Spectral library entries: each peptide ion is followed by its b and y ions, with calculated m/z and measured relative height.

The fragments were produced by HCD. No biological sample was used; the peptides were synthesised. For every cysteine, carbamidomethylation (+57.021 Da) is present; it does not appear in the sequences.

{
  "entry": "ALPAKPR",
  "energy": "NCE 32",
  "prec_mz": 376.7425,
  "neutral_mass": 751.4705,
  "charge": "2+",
  "ms2": [[175.119, 60, "y1"], [185.128, 80, "b2"], [236.156, 20, "y4²⁺"], [272.172, 160, "y2"], [284.682, 1000, "y5²⁺"], [341.224, 30, "y6²⁺"], [400.267, 200, "y3"], [471.304, 450, "y4"], [568.357, 800, "y5"]]
}

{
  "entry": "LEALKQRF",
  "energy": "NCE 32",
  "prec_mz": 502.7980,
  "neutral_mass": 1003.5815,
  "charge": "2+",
  "ms2": [[166.086, 240, "y1"], [243.134, 520, "b2"], [289.674, 80, "y4²⁺"], [314.171, 510, "b3"], [322.187, 60, "y2"], [346.216, 90, "y5²⁺"], [381.735, 440, "y6²⁺"], [420.259, 50, "b7²⁺"], [427.255, 30, "b4"], [446.256, 350, "y7²⁺"], [450.246, 360, "y3"], [578.341, 620, "y4"], [691.425, 410, "y5"], [762.462, 1000, "y6"], [891.505, 290, "y7"]]
}

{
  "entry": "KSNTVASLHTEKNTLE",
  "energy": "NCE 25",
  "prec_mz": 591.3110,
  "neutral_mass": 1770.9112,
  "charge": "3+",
  "ms2": [[148.060, 1000, "y1"], [469.756, 667, "b9²⁺"], [486.243, 667, "y8²⁺"], [586.301, 667, "y10²⁺"], [756.394, 333, "b14²⁺"], [801.446, 333, "b8"], [812.936, 667, "b15²⁺"], [822.415, 1000, "y15²⁺"], [834.420, 667, "y7"]]
}

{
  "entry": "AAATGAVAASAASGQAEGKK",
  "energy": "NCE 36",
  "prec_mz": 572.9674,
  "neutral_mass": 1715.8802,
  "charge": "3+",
  "ms2": [[143.081, 1000, "b2"], [147.113, 70, "y1"], [214.119, 250, "b3"], [275.208, 40, "y2"], [315.166, 100, "b4"], [332.229, 190, "y3"], [359.198, 30, "y7²⁺"], [372.188, 140, "b5"], [402.714, 80, "y8²⁺"], [438.233, 60, "y9²⁺"], [461.272, 130, "y4"], [473.751, 60, "y10²⁺"], [517.267, 120, "y11²⁺"], [532.309, 190, "y5"], [542.293, 70, "b7"], [552.786, 120, "y12²⁺"], [588.304, 200, "y13²⁺"], [613.330, 20, "b8"], [637.839, 100, "y14²⁺"], [660.367, 50, "y6"], [673.357, 40, "y15²⁺"], [701.868, 90, "y16²⁺"], [717.389, 320, "y7"], [752.392, 50, "y17²⁺"], [771.400, 10, "b10"], [787.910, 30, "y18²⁺"], [804.421, 590, "y8"], [875.458, 530, "y9"], [946.495, 310, "y10"], [1033.527, 560, "y11"], [1104.564, 410, "y12"], [1175.601, 410, "y13"], [1274.670, 60, "y14"]]
}

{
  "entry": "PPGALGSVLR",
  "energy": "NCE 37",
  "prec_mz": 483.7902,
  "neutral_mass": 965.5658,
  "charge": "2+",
  "ms2": [[175.119, 270, "y1"], [195.113, 40, "b2"], [252.134, 40, "b3"], [288.203, 30, "y2"], [323.171, 60, "b4"], [387.271, 30, "y3"], [435.264, 350, "y9²⁺"], [436.255, 30, "b5"], [474.303, 80, "y4"], [531.325, 620, "y5"], [580.309, 30, "b7"], [644.409, 350, "y6"], [679.377, 30, "b8"], [715.446, 270, "y7"], [772.468, 1000, "y8"], [869.520, 850, "y9"]]
}

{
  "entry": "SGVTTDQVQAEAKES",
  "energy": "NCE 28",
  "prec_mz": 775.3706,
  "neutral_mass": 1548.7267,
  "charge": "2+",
  "ms2": [[106.050, 20, "y1"], [145.061, 100, "b2"], [235.092, 130, "y2"], [244.129, 820, "b3"], [345.177, 850, "b4"], [363.187, 870, "y3"], [434.225, 1000, "y4"], [446.225, 80, "b5"], [552.762, 10, "y10²⁺"], [561.251, 220, "b6"], [563.267, 500, "y5"], [603.286, 30, "y11²⁺"], [634.304, 900, "y6"], [653.810, 320, "y12²⁺"], [658.328, 50, "b13²⁺"], [689.310, 240, "b7"], [703.344, 70, "y13²⁺"], [722.849, 190, "b14²⁺"], [731.855, 20, "y14²⁺"], [762.363, 720, "y7"], [788.378, 410, "b8"], [861.431, 510, "y8"], [916.437, 170, "b9"], [987.474, 160, "b10"], [989.490, 350, "y9"], [1104.517, 690, "y10"], [1116.517, 180, "b11"], [1187.554, 220, "b12"], [1205.564, 810, "y11"], [1306.612, 740, "y12"], [1315.649, 20, "b13"]]
}

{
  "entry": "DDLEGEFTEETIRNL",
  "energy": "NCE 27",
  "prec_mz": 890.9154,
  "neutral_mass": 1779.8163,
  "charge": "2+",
  "ms2": [[132.102, 40, "y1"], [231.061, 270, "b2"], [246.145, 150, "y2"], [344.145, 770, "b3"], [402.246, 690, "y3"], [473.188, 460, "b4"], [515.330, 300, "y4"], [530.209, 150, "b5"], [616.378, 440, "y5"], [659.252, 410, "b6"], [719.346, 60, "y12²⁺"], [745.420, 500, "y6"], [775.888, 50, "y13²⁺"], [806.320, 180, "b7"], [833.402, 50, "y14²⁺"], [874.463, 560, "y7"], [907.368, 100, "b8"], [975.511, 1000, "y8"], [1036.411, 50, "b9"], [1122.579, 980, "y9"], [1251.622, 160, "y10"], [1308.643, 770, "y11"], [1437.686, 160, "y12"]]
}

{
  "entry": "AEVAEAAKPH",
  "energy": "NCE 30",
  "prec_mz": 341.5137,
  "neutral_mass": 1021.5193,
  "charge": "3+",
  "ms2": [[156.077, 220, "y1"], [201.087, 610, "b2"], [226.634, 20, "y4²⁺"], [253.130, 1000, "y2"], [262.153, 100, "y5²⁺"], [300.155, 80, "b3"], [326.674, 50, "y6²⁺"], [362.193, 200, "y7²⁺"], [371.193, 20, "b4"], [381.224, 140, "y3"], [411.727, 30, "y8²⁺"], [452.262, 200, "y4"], [523.299, 450, "y5"], [652.341, 230, "y6"], [723.378, 210, "y7"]]
}

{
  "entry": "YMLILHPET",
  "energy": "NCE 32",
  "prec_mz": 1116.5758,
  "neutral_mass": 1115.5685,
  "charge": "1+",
  "ms2": [[295.111, 440, "b2"], [346.161, 470, "y3"], [408.195, 1000, "b3"], [483.220, 330, "y4"], [521.279, 710, "b4"], [596.304, 110, "y5"], [634.363, 230, "b5"], [709.388, 50, "y6"], [771.422, 720, "b6"], [822.472, 40, "y7"], [997.518, 60, "b8"]]
}

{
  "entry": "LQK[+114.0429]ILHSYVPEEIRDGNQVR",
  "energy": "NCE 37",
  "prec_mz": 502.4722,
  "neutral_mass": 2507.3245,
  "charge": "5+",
  "ms2": [[175.119, 680, "y1"], [242.150, 370, "b2"], [274.187, 200, "y2"], [402.246, 190, "y3"], [424.261, 80, "b6²⁺"], [438.225, 190, "y11³⁺"], [467.777, 240, "b7²⁺"], [471.248, 110, "y12³⁺"], [479.265, 770, "y8²⁺"], [484.288, 120, "b3"], [543.786, 1000, "y9²⁺"], [549.309, 260, "b8²⁺"], [573.310, 310, "y5"], [598.843, 90, "b9²⁺"], [600.299, 250, "y15³⁺"], [608.307, 730, "y10²⁺"], [656.834, 820, "y11²⁺"], [688.337, 170, "y6"], [706.368, 70, "y12²⁺"], [1097.610, 100, "b8"]]
}

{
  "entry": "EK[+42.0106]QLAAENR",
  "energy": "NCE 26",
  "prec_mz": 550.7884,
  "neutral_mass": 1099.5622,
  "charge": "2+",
  "ms2": [[175.119, 30, "y1"], [280.643, 10, "y5²⁺"], [289.162, 180, "y2"], [300.155, 260, "b2"], [401.214, 50, "y7²⁺"], [418.204, 260, "y3"], [428.214, 130, "b3"], [486.267, 80, "y8²⁺"], [489.242, 670, "y4"], [541.298, 50, "b4"], [560.279, 1000, "y5"], [612.335, 30, "b5"], [673.363, 650, "y6"], [683.372, 10, "b6"], [801.421, 800, "y7"]]
}

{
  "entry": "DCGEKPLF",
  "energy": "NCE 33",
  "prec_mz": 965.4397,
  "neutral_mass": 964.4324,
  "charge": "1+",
  "ms2": [[276.065, 1000, "b2"], [279.170, 80, "y2"], [333.086, 830, "b3"], [376.223, 340, "y3"], [462.129, 670, "b4"], [504.318, 320, "y4"], [590.224, 90, "b5"], [687.277, 130, "b6"], [690.382, 80, "y6"], [800.361, 120, "b7"]]
}

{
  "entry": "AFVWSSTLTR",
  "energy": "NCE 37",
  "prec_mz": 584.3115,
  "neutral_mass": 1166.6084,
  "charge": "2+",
  "ms2": [[175.119, 120, "y1"], [219.113, 700, "b2"], [276.167, 50, "y2"], [318.181, 70, "b3"], [389.251, 40, "y3"], [490.298, 60, "y4"], [504.261, 30, "b4"], [577.330, 210, "y5"], [664.362, 810, "y6"], [850.442, 1000, "y7"], [949.510, 300, "y8"]]
}

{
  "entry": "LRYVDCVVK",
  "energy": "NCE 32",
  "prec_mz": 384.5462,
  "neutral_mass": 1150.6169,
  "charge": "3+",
  "ms2": [[147.113, 827, "y1"], [217.132, 40, "b3²⁺"], [246.181, 854, "y2"], [270.192, 1000, "b2"], [324.179, 67, "b5²⁺"], [345.250, 280, "y3"], [433.256, 787, "b3"], [505.280, 333, "y4"], [519.774, 53, "y8²⁺"], [532.324, 347, "b4"], [620.307, 427, "y5"], [647.351, 707, "b5"], [719.376, 13, "y6"], [807.382, 147, "b6"], [906.450, 13, "b7"]]
}